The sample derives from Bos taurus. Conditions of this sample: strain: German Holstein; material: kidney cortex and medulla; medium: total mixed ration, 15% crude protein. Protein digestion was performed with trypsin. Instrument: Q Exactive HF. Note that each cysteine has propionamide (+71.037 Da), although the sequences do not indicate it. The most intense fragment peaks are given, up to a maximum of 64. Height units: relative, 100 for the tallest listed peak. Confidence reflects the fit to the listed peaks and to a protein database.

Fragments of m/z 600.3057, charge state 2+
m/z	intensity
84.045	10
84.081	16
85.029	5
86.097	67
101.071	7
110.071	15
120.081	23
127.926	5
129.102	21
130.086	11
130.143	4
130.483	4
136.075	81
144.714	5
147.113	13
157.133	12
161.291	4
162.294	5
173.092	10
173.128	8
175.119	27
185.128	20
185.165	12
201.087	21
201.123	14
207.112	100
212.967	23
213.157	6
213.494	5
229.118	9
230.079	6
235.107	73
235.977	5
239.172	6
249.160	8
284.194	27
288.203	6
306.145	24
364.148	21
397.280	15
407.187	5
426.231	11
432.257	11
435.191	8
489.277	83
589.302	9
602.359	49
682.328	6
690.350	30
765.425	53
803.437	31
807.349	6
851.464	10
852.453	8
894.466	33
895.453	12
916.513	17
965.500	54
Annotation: immonium E-H2O at 84.045 | immonium L/I at 86.097 | immonium Y at 136.075 | int AE-CO at 173.092 | int SL-CO at 173.128 | y1 at 175.119 | int AE at 201.087 | int SL at 201.123 | a2 at 207.112 | b2 at 235.107 | y2 at 288.203 | b3 at 306.145 | int YAE at 364.148 | y4 at 432.257 | b4 at 435.191 | y5 at 489.277 | y6 at 602.359 | y7 at 765.425 | y8 at 894.466 | y9 at 965.500
Possible identities:
1. AYAEYLGGSLR (confidence 99%)
PTMs: none; Formula: C54H82N14O17; Theoretical neutral mass: 1198.5982 Da; Mass error: -1.2 ppm; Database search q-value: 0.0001; Protein match: Branched-chain alpha-ketoacid dehydrogenase kinase (BCKDK, Q2KJG8); Taxon: Bos taurus; Neutral mass: 1198.597 Da; Order not shown by the fragments: A1-Y2, G8-S9
Looks chimeric with: LAVLITNSNVR [z=2] - b2 at 185.128 | b3 at 284.194 | b4 at 397.280 | y5 at 589.302 | y6 at 690.350 | y7 at 803.437 | y8 at 916.513